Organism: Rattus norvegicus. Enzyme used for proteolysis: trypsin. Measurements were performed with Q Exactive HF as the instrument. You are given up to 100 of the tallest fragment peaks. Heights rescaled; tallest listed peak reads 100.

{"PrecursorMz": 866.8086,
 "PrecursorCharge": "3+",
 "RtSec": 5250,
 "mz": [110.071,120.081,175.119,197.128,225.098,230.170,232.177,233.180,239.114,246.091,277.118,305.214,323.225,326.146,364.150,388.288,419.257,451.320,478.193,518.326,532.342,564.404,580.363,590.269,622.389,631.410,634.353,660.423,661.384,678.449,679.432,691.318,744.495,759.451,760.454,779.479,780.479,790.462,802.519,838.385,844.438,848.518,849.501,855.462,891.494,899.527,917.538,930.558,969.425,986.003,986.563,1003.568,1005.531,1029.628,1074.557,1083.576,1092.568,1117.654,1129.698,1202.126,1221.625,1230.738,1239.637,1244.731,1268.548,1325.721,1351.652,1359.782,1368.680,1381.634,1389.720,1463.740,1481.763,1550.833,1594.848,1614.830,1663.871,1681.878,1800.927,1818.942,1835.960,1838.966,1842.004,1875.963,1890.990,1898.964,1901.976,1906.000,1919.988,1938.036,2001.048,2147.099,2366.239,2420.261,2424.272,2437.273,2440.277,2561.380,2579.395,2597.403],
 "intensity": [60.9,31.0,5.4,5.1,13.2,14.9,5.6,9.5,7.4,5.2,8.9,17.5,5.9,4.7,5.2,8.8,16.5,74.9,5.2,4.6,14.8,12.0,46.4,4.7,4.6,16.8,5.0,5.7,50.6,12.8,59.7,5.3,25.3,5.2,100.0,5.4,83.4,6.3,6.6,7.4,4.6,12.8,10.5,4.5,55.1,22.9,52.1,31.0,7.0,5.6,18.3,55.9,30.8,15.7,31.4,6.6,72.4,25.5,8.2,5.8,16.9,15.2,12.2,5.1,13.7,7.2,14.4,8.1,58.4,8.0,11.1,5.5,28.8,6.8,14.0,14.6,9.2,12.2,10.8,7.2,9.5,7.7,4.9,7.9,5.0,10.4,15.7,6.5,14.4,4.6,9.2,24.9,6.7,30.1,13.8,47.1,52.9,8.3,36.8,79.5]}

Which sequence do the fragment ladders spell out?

The neutral mass of the precursor (m/z 866.8086, 3+) is 2597.404 Da.

y series, read from the C-terminus, starting from water plus a proton (19.018):
y1 451.320: +432.302 = K(+304.21)
y2 580.363: +129.043 = E
y3 679.432: +99.069 = V
y4 780.479: +101.047 = T
y5 917.538: +137.059 = H
y7 1117.654: +200.116 = a gap, perhaps L/I + S, or T + V
y8 1230.738: +113.084 = L/I
y9 1359.782: +129.044 = E
y? 1838.966: +479.184 = a gap that this step does not resolve
y? 1938.036: +99.070 = V
From the last y ion up to MH+: 660.38 = a gap that this step does not resolve

b ladder, read from the N-terminal end, beginning with a proton (1.007):
b1 419.257: +418.250 = N with the terminal +304.21
b2 532.342: +113.085 = L/I
b3 661.384: +129.042 = E
b4 760.454: +99.070 = V
b5 891.494: +131.040 = M
b6 1005.531: +114.037 = N
b7 1092.568: +87.037 = S
b8 1239.637: +147.069 = F
b9 1368.680: +129.043 = E
b10 1481.763: +113.083 = L/I
b11 1594.848: +113.085 = L/I
b12 1681.878: +87.030 = S
b13 1818.942: +137.064 = H
b14 1919.988: +101.046 = T
MH+ - H2O - last b ion: 660.41 = a gap that this step does not resolve

This spectrum was matched to (tmtpro)-NIEVMNSFELLSHTVEK(tmtpro), which has a computed mass of 2597.402 Da. Telling L from I takes more than these masses.

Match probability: 99%
Peak assignments:
451.320 → y1
580.363 → y2
679.432 → y3
780.479 → y4
917.538 → y5
1117.654 → y7
1230.738 → y8
1359.782 → y9
1838.966 → y13
1938.036 → y14
419.257 → b1
532.342 → b2
661.384 → b3
760.454 → b4
891.494 → b5
1005.531 → b6
1092.568 → b7
1239.637 → b8
1368.680 → b9
1481.763 → b10
1594.848 → b11
1681.878 → b12
1818.942 → b13
1919.988 → b14
1074.557 → b16++
899.527 → y5-H2O
986.563 → y6-H2O
1221.625 → b8-H2O
1351.652 → b9-NH3
1663.871 → b12-H2O
1800.927 → b13-H2O
1901.976 → b14-H2O
2001.048 → b15-H2O
225.098 → int(SH)
239.114 → int(HT)
246.091 → int(MN)
277.118 → int(FE)
326.146 → int(SHT)
364.150 → int(SFE)
478.193 → int(NSFE)
110.071 → Imm-H
120.081 → Imm-F
305.214 → whole tag